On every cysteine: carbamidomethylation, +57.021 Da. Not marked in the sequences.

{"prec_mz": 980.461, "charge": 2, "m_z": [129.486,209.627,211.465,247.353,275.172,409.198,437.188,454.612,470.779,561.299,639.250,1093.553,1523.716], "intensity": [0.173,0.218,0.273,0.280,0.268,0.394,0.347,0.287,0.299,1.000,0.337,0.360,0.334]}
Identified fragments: 275.17: y2, 561.30: y5, 1093.55: y10, 1523.72: y14, 437.19: b5, 639.25: b7
Putative peptide: GGQGHSDLDANFTVSQAQK
Confidence: fairly confident, 90%
Molecular formula: C81H126N26O31
Share of listed intensity explained: 58%
Bond coverage: 5 of 18
Residues whose order the peaks leave open: G1-H5, S6-D7, L8-D9, A10-V14, S15-A17, Q18-K19

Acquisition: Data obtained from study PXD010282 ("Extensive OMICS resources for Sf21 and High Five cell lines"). Species listed for the study: Spodoptera frugiperda and Trichoplusia ni. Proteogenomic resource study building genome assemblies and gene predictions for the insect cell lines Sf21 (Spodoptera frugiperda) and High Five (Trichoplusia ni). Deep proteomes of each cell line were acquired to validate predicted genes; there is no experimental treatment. Cell pellets lysed by sonication in RapiGest, reduced/alkylated, TCA precipitated, LysC/trypsin digested, HLB desalted, offline high-pH RP fractionation into 10 pooled fractions; nanoLC-MS/MS DDA HCD on Orbitrap Fusion Lumos. Conditions of this sample: strain: High Five; material: cells; extract: tryptic peptides, high pH reversed-phase prefractionated; method: MaxQuant Andromeda peak list, HCD FTMS. The enzyme used for digestion was trypsin. Peaks come from MaxQuant's processed lists, in which most multiply charged fragments are given as 1+.